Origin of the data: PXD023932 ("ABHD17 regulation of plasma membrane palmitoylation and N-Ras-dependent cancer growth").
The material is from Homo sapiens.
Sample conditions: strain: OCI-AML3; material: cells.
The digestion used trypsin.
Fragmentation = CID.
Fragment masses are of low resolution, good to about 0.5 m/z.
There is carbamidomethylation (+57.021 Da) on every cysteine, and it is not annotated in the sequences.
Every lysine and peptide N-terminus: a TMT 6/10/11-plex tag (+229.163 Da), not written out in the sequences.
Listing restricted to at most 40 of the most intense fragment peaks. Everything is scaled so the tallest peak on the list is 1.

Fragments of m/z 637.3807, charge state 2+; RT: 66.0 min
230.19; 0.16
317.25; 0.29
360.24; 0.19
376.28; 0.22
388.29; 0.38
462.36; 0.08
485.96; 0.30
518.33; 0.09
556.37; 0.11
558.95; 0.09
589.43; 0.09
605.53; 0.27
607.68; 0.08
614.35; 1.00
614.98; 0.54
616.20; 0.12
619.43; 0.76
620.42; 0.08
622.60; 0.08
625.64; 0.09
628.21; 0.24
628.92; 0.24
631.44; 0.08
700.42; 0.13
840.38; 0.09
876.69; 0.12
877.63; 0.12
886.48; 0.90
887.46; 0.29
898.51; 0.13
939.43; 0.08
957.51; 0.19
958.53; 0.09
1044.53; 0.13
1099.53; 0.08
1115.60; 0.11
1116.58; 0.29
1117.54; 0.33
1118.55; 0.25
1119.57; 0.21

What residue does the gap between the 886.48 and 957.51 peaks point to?
Measured gap 71.03 versus residue mass 71.04: a match to alanine (A).

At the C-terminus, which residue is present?
Lysine, K.

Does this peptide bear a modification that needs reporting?
Yes, specifically formylation on T5.

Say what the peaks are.
376.28 → y1 +K
589.43 → y4 +GGV
886.48 → y7 +PAT[Formyl]
957.51 → y8 +A
317.25 → b1 +S
388.29 → b2 +A
556.37 → b4 +PA
898.51 → b8
700.42 → y5-H2O
360.24 → a2
628.21 → precursor-H2O^2
887.46 → y7+i
958.53 → y8+i

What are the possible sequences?
SAPAT[Formyl]GGVK, probability 90%

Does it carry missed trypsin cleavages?
None were missed.

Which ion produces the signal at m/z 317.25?
m/z 317.25 is identified as b1, representing the first residue (S), charge 1+.

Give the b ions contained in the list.
b1, b2, b4 and b8.

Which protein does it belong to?
Histone H3.1 (H3C1, P68431), residues 29 to 37 (not unique: other genes encoding it, 3).